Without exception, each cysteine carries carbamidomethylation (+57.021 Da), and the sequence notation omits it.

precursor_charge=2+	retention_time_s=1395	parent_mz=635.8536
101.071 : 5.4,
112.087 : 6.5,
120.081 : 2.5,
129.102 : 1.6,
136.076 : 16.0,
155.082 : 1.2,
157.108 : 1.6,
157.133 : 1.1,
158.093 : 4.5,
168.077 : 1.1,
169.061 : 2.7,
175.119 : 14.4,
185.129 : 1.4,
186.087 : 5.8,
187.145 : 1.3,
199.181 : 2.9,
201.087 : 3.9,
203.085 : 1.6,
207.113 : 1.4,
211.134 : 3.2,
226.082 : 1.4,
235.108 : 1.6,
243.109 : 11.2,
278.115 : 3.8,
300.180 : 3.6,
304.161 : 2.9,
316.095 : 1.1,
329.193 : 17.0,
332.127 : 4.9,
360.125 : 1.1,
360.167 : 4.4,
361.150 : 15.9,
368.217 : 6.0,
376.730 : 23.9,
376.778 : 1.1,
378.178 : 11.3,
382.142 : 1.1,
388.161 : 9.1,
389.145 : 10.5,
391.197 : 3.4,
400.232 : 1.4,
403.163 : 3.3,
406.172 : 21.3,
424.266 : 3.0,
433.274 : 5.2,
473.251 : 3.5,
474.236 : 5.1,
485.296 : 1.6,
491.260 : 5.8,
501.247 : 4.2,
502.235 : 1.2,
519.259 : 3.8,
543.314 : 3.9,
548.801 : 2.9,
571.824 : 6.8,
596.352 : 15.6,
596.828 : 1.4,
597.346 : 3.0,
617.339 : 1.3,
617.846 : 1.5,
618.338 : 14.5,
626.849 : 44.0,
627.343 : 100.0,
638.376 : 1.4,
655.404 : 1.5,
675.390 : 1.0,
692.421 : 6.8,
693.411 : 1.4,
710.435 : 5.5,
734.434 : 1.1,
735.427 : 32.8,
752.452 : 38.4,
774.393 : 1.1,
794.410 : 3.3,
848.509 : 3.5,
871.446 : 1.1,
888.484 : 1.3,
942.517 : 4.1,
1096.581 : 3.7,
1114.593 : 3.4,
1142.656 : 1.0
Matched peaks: 175.119 y1; 329.193 y3; 485.296 y4; 655.404 y6; 752.452 y7; 376.730 y7^2+; 433.274 y8^2+; 543.314 y10^2+; 1142.656 y11; 571.824 y11^2+; 186.087 b2; 243.109 b3; 406.172 b4; 519.259 b5; 942.517 b9; 1096.581 b11; 548.801 b11^2+; 157.108 y1-18; 638.376 y6-17; 735.427 y7-17; 368.217 y7-17^2+; 848.509 y8-17; 168.077 b2-18; 169.061 b2-17; 226.082 b3-17; 388.161 b4-18; 389.145 b4-17; 501.247 b5-18; 502.235 b5-17; 101.071 a1; 158.093 a2; 378.178 a4; 491.260 a5; 626.849 parent-18^2+; 627.343 parent-17^2+; 155.082 internal PG; 278.115 internal GGY; 391.197 internal GGYI; 424.266 internal PGIR; 112.087 imm(R-17); 136.076 imm(Y)
Call: QGGYIPGIRPGR 0.99
Mods: none | Elemental formula: C56H91N19O15 | Mass error: -1.2 ppm | Intensity explained: 77% | Bond coverage: 9 of 11 | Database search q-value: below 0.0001 | Protein match: Protein translocase subunit SecY (secY, Q1D755) | Location: 349-360 | Protein's organism: Myxococcus xanthus | Measured neutral mass: 1269.693 Da

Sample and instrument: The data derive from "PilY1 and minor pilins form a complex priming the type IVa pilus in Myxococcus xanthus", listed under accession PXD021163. The sample material stems from Myxococcus xanthus DK 1622. Protease for the digest: trypsin. Instrument for these spectra: Q Exactive.